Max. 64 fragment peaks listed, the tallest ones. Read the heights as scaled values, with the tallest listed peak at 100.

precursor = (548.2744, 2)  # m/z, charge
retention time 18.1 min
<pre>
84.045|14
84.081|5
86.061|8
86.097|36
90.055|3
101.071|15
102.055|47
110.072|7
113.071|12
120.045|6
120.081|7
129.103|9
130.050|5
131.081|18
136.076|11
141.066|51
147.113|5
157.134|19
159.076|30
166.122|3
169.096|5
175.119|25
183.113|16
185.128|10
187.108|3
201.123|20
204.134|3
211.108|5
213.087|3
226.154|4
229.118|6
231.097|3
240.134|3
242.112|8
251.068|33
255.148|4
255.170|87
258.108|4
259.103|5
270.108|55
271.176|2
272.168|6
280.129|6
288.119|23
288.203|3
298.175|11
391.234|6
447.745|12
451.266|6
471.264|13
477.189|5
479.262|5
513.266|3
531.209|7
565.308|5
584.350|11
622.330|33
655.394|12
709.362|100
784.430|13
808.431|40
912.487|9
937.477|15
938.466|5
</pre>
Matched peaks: 84.045 = immonium E-H2O, 86.097 = immonium L/I, 102.055 = immonium E, 131.081 = a2, 136.076 = immonium Y, 141.066 = b2-H2O, 159.076 = b2, 169.096 = VS-H2O internal, 175.119 = y1, 187.108 = VS internal, 201.123 = EV-CO internal, 211.108 = EV-H2O internal, 213.087 = TE-H2O internal, 229.118 = EV internal, 231.097 = TE internal, 259.103 = SGN internal, 270.108 = b3-H2O, 271.176 = y2-NH3, 288.119 = b3, 288.203 = y2, 451.266 = y3, 565.308 = y4, 622.330 = y5, 709.362 = y6, 808.431 = y7, 937.477 = y8
Likeliest peptide: GTEVSGNYLR (99%)
Modifications: none | Formula: C46H74N14O17 | Share of listed intensity explained: 58% | Bond coverage: 8 of 9 | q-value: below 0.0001 | From protein: Outer membrane beta-barrel domain-containing protein (MXAN_2540, Q1D9B4) | Residues: 230-239 | Species: Myxococcus xanthus | Precursor neutral mass: 1094.534 Da | Order not fixed by the main ion series: G1-T2
Likely also present: AIQEAIAQPR, charge 2, m/z 548.81; its peaks: 185.128 = b2, 471.264 = y4, 513.266 = b5, 584.350 = y5, 784.430 = y7, 912.487 = y8

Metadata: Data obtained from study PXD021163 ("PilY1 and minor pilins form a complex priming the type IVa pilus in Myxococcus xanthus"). This sample is of Myxococcus xanthus DK 1622 origin. Digestion protease: trypsin. The data come from Q Exactive.